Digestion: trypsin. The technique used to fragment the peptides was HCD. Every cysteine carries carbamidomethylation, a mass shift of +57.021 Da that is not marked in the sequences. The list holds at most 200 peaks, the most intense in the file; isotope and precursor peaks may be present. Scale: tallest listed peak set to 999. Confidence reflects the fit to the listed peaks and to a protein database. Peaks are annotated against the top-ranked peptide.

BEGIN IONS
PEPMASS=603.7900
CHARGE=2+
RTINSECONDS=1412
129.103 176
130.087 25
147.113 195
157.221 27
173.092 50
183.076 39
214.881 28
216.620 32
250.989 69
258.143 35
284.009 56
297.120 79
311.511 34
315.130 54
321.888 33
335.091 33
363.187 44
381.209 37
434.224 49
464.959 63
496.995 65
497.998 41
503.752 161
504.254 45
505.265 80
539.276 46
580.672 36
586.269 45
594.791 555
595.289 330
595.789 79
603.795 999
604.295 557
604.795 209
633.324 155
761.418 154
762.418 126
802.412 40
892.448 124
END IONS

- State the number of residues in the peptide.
  11 residues in total.

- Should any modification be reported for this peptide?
  Nope.

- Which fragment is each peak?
  y1 +K 147.113
y3 +SE 363.187
y4 +A 434.224
y5 +A 505.265
y6 +Q 633.324
y7 +K 761.418
y7++ 381.209
y8 +M 892.448
y9++ +N 503.752
y10++ +A 539.276
b3 +EAN 315.130
y1-H2O 129.103
y1-NH3 130.087
y2-H2O 258.143
b2-H2O 183.076
b3-H2O 297.120
a2 173.092
parent-H2O++ 594.791
parent++ 603.795
y9++ isotope 504.254
parent-H2O++ isotope 595.289
parent-H2O++ 2nd isotope 595.789
parent++ isotope 604.295
parent++ 2nd isotope 604.795
y7 isotope 762.418

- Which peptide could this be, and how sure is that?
  EANMKQAASEK
How sure: highly likely
Competing matches: none

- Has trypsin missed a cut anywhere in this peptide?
  1, after K5.

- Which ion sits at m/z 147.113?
  m/z 147.113 is labelled y1, which refers to the last residue (K), charge 1+.